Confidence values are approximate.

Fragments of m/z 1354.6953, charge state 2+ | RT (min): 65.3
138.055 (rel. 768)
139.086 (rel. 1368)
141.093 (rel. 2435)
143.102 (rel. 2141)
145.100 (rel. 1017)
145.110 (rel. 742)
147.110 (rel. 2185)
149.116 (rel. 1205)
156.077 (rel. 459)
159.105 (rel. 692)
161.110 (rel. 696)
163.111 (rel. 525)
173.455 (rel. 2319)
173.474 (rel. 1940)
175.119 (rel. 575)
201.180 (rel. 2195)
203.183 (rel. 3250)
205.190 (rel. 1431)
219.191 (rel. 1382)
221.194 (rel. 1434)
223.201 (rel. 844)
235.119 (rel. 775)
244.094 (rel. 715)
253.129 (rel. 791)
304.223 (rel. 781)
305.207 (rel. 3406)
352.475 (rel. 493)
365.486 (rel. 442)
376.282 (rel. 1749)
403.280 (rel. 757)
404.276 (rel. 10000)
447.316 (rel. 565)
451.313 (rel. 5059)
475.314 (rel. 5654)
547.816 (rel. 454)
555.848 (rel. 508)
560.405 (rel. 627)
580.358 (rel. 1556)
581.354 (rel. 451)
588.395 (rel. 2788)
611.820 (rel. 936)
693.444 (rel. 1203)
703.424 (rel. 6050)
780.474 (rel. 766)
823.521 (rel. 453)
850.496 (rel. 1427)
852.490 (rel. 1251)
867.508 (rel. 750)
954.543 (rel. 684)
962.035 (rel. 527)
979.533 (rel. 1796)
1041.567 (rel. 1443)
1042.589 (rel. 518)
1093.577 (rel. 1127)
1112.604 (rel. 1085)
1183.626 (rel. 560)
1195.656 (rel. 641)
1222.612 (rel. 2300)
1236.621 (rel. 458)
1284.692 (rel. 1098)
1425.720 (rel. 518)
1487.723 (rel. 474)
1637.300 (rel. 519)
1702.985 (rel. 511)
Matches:
1) [iTRAQ8plex]-VALDFENEMATAASSSSLEK[iTRAQ8plex], probability 99%
Mods: an iTRAQ 8-plex tag on the N-terminus and an iTRAQ 8-plex tag on K20; Formula: C102[13C]14H190N28[15N]2O41S; Calculated mass: 2707.3836 Da; Share of listed intensity explained: 51%; Cleavages seen: 18 of 19; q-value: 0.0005; Neutral mass: 2707.376 Da; Residues the ladder does not order: M9-A10
Labelled peaks:
138.055 (rel. 768) (none)
139.086 (rel. 1368) (none)
141.093 (rel. 2435) (none)
143.102 (rel. 2141) (none)
145.100 (rel. 1017) (none)
145.110 (rel. 742) (none)
147.110 (rel. 2185) (none)
149.116 (rel. 1205) (none)
156.077 (rel. 459) (none)
159.105 (rel. 692) (none)
161.110 (rel. 696) (none)
163.111 (rel. 525) (none)
173.455 (rel. 2319) (none)
173.474 (rel. 1940) (none)
175.119 (rel. 575) (none)
201.180 (rel. 2195) (none)
203.183 (rel. 3250) (none)
205.190 (rel. 1431) (none)
219.191 (rel. 1382) (none)
221.194 (rel. 1434) (none)
223.201 (rel. 844) (none)
235.119 (rel. 775) (none)
244.094 (rel. 715) (none)
253.129 (rel. 791) (none)
304.223 (rel. 781) (none)
305.207 (rel. 3406) (none)
352.475 (rel. 493) (none)
365.486 (rel. 442) (none)
376.282 (rel. 1749) (a(1))
403.280 (rel. 757) (none)
404.276 (rel. 10000) (b(1))
447.316 (rel. 565) (a(2))
451.313 (rel. 5059) (y(1))
475.314 (rel. 5654) (b(2))
547.816 (rel. 454) (none)
555.848 (rel. 508) (none)
560.405 (rel. 627) (a(3))
580.358 (rel. 1556) (y(2))
581.354 (rel. 451) (none)
588.395 (rel. 2788) (b(3))
611.820 (rel. 936) (none)
693.444 (rel. 1203) (y(3))
703.424 (rel. 6050) (b(4))
780.474 (rel. 766) (y(4))
823.521 (rel. 453) (none)
850.496 (rel. 1427) (b(5))
852.490 (rel. 1251) (none)
867.508 (rel. 750) (y(5))
954.543 (rel. 684) (y(6))
962.035 (rel. 527) (none)
979.533 (rel. 1796) (b(6))
1041.567 (rel. 1443) (y(7))
1042.589 (rel. 518) (none)
1093.577 (rel. 1127) (b(7))
1112.604 (rel. 1085) (y(8))
1183.626 (rel. 560) (y(9))
1195.656 (rel. 641) (none)
1222.612 (rel. 2300) (b(8))
1236.621 (rel. 458) (none)
1284.692 (rel. 1098) (y(10))
1425.720 (rel. 518) (none)
1487.723 (rel. 474) (none)
1637.300 (rel. 519) (none)
1702.985 (rel. 511) (none)

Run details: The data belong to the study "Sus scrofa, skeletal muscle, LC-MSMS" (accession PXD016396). Sample organism: Sus scrofa domesticus. Recorded for this sample: run type: fraction series; strain: Duroc x Landrace x Large White crossbred; material: longissimus dorsi skeletal muscle; multiplexed diets: control (1.31% lysine), lysine deficiency (0.83% lysine), lysine rescue, pooled reference; fraction: 12. Protein cleavage by trypsin. Setup: Orbitrap Fusion, HCD.